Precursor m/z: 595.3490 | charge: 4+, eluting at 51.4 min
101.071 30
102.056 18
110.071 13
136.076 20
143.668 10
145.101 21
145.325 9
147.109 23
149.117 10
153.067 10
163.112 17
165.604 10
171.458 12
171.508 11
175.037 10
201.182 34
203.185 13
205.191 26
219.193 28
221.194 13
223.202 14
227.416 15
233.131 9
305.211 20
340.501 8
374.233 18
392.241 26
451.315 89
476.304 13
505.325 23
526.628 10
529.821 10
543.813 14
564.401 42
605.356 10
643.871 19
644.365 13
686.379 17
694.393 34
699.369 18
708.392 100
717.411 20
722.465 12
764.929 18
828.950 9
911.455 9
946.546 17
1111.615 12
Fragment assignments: 708.392 is b10(2+) | 451.315 is y1 | 564.401 is y2 | 101.071 is Q immonium | 392.241 is b1 | 505.325 is b2 | 305.211 is intact tag | 717.411 is b4 | 643.871 is b9(2+) | 102.056 is E immonium | 699.369 is b10-H2O(2+) | 764.929 is b11(2+) | 543.813 is b7(2+) | 722.465 is y4 | 828.950 is b12(2+)
Assignment: [iTRAQ8plex]-SLPDNRVVTELQSALK[iTRAQ8plex]
Posterior probability: 0.99
Formula: C90[13C]14H180N28[15N]2O32; Explained intensity: 48%; Bonds covered: 10 of 15; Taxon: Capra hircus; Measured neutral mass: 2377.367 Da; Specificity: one end was not made by the enzyme; Order not fixed by the main ion series: P3-D4, N5-V7, V8-T9, S13-A14

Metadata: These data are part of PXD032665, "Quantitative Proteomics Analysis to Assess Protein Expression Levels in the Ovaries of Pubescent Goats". Source species: Capra hircus. Digestion of the proteins employed trypsin. Instrument | Q Exactive HF.